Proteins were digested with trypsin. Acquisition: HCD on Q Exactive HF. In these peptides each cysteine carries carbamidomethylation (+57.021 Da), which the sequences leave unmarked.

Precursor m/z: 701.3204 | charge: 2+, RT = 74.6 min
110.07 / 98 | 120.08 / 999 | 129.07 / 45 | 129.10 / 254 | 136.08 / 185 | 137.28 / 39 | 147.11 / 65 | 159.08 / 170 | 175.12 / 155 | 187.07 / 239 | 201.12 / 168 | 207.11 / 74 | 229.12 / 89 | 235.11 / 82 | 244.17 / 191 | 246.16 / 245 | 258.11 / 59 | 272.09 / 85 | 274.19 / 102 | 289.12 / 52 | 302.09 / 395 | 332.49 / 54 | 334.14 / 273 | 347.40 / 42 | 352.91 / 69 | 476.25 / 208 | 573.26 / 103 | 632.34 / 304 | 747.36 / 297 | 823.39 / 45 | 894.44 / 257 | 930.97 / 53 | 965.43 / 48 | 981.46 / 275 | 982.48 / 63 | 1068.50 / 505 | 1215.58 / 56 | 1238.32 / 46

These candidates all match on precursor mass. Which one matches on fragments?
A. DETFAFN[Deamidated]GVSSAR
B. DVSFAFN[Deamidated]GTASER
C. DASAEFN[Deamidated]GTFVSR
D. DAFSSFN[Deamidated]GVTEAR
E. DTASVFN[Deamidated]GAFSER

Result: D, DAFSSFN[Deamidated]GVTEAR.

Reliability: 99%
Ion assignments: 120.08 is imm F, 159.08 is a2, 175.12 is y1, 187.07 is b2, 201.12 is internal VT, 207.11 is internal FS-CO, 235.11 is internal FS, 246.16 is y2, 334.14 is b3, 476.25 is y4, 632.34 is y6, 747.36 is y7, 894.44 is y8, 981.46 is y9, 1068.50 is y10, 1215.58 is y11